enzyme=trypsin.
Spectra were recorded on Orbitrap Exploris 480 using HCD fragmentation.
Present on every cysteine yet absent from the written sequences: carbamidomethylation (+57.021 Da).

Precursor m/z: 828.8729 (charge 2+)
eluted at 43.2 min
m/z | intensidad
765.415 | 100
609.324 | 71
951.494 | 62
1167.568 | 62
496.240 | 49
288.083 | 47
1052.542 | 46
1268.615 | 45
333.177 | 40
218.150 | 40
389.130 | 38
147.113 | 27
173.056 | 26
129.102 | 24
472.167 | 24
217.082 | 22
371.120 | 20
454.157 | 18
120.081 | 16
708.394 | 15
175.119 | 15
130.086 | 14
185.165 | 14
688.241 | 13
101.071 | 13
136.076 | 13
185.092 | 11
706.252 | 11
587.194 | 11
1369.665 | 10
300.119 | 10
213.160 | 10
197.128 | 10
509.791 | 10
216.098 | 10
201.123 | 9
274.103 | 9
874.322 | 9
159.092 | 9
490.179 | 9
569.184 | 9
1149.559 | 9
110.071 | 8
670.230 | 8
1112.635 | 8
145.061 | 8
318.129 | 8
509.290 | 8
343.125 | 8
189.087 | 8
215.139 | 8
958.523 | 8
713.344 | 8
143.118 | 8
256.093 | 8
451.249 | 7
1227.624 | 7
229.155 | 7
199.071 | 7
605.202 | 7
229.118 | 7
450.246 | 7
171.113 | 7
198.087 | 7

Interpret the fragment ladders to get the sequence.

The precursor m/z of 828.8729 at charge 2+ translates to a neutral mass of 1655.731 Da.

y-ion series, C-terminus onward, starting at 19.018 (water plus a proton):
y1 147.113: +128.095 = K
y2 218.150: +71.037 = A
y3 333.177: +115.027 = D
y4 496.240: +163.063 = Y
y5 609.324: +113.084 = L/I
y6 708.394: +99.070 = V
y7 765.415: +57.021 = G
y8 951.494: +186.079 = W
y9 1052.542: +101.048 = T
y10 1167.568: +115.026 = D
y11 1268.615: +101.047 = T
y12 1369.665: +101.050 = T
From the final y ion to the whole peptide (MH+): 287.07 = a gap that this step does not resolve

In the b series, reading runs from the N-terminus and begins at a proton (1.007):
b2 173.056: +172.049 = a gap (could be D + G, in either order)
b3 288.083: +115.027 = D
b4 389.130: +101.047 = T
b5 490.179: +101.049 = T
b6 605.202: +115.023 = D
b7 706.252: +101.050 = T

These steps get as far as [172.049 Da]DTTDTWGVLYDAK, leaving the gaps open. L = Leu or Ile.

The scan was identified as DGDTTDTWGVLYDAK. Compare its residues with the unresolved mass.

DG weighs 172.048, for the gap of 172.049.
Total: 1655.731 Da calculated, 1655.731 Da from the precursor.

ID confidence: confident, 99%
Assignments:
* 147.113 = y1
* 218.150 = y2
* 333.177 = y3
* 496.240 = y4
* 609.324 = y5
* 708.394 = y6
* 765.415 = y7
* 951.494 = y8
* 1052.542 = y9
* 1167.568 = y10
* 1268.615 = y11
* 1369.665 = y12
* 173.056 = b2
* 288.083 = b3
* 389.130 = b4
* 490.179 = b5
* 605.202 = b6
* 706.252 = b7
* 129.102 = y1-18
* 130.086 = y1-17
* 201.123 = y2-17
* 1149.559 = y10-18
* 371.120 = b4-18
* 472.167 = b5-18
* 587.194 = b6-18
* 688.241 = b7-18
* 874.322 = b8-18
* 145.061 = a2
* 185.165 = internal VL-28
* 189.087 = internal DT-28
* 199.071 = internal DT-18
* 213.160 = internal VL
* 217.082 = internal DT
* 256.093 = internal GDT-18
* 274.103 = internal GDT
* 300.119 = internal DTT-18
* 318.129 = internal DTT
* 136.076 = immonium Y
* 159.092 = immonium W